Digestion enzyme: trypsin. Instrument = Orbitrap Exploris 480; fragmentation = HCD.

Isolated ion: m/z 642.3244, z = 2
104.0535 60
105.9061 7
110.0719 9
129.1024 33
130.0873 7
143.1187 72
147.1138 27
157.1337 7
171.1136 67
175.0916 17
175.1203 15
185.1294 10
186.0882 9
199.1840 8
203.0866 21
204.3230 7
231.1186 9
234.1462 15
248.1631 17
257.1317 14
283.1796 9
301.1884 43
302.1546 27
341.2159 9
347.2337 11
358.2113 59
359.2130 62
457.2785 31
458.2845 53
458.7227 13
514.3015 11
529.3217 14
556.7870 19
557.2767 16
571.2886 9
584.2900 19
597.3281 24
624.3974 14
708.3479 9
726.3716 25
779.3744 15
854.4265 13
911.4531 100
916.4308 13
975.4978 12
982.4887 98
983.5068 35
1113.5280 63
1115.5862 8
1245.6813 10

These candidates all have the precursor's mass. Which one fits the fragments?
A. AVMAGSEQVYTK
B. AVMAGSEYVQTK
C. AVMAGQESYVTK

Final answer: C, AVMAGQESYVTK.

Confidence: 99%
Assigned peaks:
y1 147.1138
y2 248.1631
y3 347.2337
y5 597.3281
y6 726.3716
y7 854.4265
y8 911.4531
y9 982.4887
y10 1113.5280
y10^2+ 557.2767
b2 171.1136
b3 302.1546
y1-H2O 129.1024
y1-NH3 130.0873
a2 143.1187
internal-MA-CO 175.0916
internal-GQ 186.0882
internal-MA 203.0866
internal-VM 231.1186
Imm-M 104.0535